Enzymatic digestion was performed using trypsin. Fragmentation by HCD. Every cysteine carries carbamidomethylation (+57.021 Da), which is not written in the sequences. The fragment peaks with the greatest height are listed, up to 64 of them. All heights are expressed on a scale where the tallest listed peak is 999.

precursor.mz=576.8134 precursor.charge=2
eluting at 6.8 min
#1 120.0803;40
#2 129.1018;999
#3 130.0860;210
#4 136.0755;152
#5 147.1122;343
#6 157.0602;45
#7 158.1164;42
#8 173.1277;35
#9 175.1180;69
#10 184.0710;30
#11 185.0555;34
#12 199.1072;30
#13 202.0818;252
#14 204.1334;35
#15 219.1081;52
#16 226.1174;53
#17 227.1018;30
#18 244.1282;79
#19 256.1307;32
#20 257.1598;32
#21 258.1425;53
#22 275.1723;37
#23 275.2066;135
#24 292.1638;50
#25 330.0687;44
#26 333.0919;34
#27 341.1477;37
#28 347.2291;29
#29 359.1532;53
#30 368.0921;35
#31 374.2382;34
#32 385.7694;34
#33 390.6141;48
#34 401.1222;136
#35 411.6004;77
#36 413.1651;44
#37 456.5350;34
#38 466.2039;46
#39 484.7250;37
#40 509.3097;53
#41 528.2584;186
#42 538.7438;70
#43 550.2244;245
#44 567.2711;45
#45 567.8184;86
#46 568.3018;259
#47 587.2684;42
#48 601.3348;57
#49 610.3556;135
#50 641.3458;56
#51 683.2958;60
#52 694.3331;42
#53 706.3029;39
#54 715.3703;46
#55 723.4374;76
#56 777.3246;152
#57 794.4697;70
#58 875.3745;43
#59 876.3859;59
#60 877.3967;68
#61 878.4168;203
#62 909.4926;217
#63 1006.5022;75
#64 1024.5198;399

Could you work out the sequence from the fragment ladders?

Precursor (2+) at m/z 576.8134: neutral mass 1151.612 Da.

y ladder (C-terminus first), start = water + proton (19.018):
y1 147.1122: +128.0944 = K
y2 275.2066: +128.0944 = K
y4 509.3097: +234.1031 = a gap that may be A + Y, or F + S, or H + P (this step gives no order)
y5 610.3556: +101.0459 = T
y6 723.4374: +113.0818 = L/I
y7 794.4697: +71.0323 = A
y8 909.4926: +115.0229 = D
y9 1024.5198: +115.0272 = D
Remainder from the last y ion to MH+: 128.10 = K

b series, N-terminal residue first, counted from a proton (1.007):
b2 244.1282: +243.1209 = a gap that may be D + K, or R + S (this step gives no order)
b3 359.1532: +115.0250 = D
b 715.3703: +356.2171 = an unassigned stretch
b 878.4168: +163.0465 = Y
b 1006.5022: +128.0854 = K
MH+ - H2O - last b ion: 128.11 = K

Across the two ladders, b 715.3703 to the complement of y 509.3097: 71.05 = A

The peptide KDDAITAYKK is the match, with a theoretical mass of 1151.619 Da. These steps cannot tell L from I.

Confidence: 99%
Interpreted peaks:
* 129.1018 = y1-H2O
* 130.0860 = y1-NH3
* 136.0755 = imm Y
* 147.1122 = y1
* 226.1174 = b2-H2O
* 227.1018 = b2-NH3
* 244.1282 = b2
* 275.2066 = y2
* 292.1638 = internal YK
* 341.1477 = b3-H2O
* 359.1532 = b3
* 413.1651 = b4-NH3
* 509.3097 = y4
* 567.8184 = p-H2O²⁺
* 568.3018 = p-NH3²⁺
* 610.3556 = y5
* 715.3703 = b7
* 723.4374 = y6
* 794.4697 = y7
* 878.4168 = b8
* 909.4926 = y8
* 1006.5022 = b9
* 1024.5198 = y9